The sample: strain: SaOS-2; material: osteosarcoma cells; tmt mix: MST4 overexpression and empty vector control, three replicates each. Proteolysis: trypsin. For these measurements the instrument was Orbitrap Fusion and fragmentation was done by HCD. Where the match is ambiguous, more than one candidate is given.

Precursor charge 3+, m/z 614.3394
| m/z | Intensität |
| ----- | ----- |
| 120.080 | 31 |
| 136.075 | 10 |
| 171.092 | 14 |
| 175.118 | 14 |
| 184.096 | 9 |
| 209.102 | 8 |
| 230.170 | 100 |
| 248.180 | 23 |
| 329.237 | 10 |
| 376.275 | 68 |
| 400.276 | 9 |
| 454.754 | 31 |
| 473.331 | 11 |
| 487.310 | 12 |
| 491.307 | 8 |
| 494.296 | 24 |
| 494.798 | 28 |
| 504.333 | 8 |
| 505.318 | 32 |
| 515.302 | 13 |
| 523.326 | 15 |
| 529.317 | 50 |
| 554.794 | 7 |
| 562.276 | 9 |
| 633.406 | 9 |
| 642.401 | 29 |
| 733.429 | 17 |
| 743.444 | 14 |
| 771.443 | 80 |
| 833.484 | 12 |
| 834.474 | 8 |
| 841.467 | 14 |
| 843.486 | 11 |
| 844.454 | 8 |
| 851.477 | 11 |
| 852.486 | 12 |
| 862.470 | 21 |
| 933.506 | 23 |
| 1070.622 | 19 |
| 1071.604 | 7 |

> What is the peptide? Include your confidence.
(+229.16)-VAEIEHAEK(+100.02)EK(+229.16) (confidence 90%)

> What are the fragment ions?
209.10: internal HA
230.17: whole tag
329.24: b1
376.28: y1
400.28: b2
454.75: b6(2+)
487.31: y2-H2O
505.32: y2
529.32: b3
554.79: b8(2+)
642.40: b4
733.43: y3
743.44: a5
771.44: b5
844.45: y4-H2O
862.47: y4
933.51: y5

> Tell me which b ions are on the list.
b1, b2, b3, b4, b5, b6 and b8.

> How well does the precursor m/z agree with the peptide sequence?
Calculated m/z: 614.3401; error: -1.1 ppm.

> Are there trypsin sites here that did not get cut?
It has none.